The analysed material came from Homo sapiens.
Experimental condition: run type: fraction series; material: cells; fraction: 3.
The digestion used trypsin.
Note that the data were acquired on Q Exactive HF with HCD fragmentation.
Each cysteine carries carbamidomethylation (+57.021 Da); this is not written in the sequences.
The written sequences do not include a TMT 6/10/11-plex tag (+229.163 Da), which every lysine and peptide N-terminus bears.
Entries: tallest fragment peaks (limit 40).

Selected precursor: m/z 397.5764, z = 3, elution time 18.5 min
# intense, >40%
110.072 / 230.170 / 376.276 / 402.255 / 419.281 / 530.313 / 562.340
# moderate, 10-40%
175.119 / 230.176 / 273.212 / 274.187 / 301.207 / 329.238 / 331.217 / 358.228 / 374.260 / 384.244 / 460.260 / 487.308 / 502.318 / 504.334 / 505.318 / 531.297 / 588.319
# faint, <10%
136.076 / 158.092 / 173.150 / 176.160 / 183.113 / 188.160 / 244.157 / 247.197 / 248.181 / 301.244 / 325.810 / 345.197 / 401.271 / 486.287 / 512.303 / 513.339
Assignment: ATQVGEK
Certainty: 99%
PTMs: only the fixed ones
Elemental formula: C46[13C]8H93N11[15N]2O16
Share of listed intensity explained: 60%
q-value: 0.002
Protein match: Vasodilator-stimulated phosphoprotein (VASP, P50552)
Identified fragments:
376.28 → y1
505.32 → y2
562.34 → y3
301.21 → b1
402.26 → b2
530.31 → b3
487.31 → y2-H2O
244.16 → y2-H2O++
384.24 → b2-H2O
512.30 → b3-H2O
273.21 → a1
374.26 → a2
502.32 → a3
230.17 → tag ion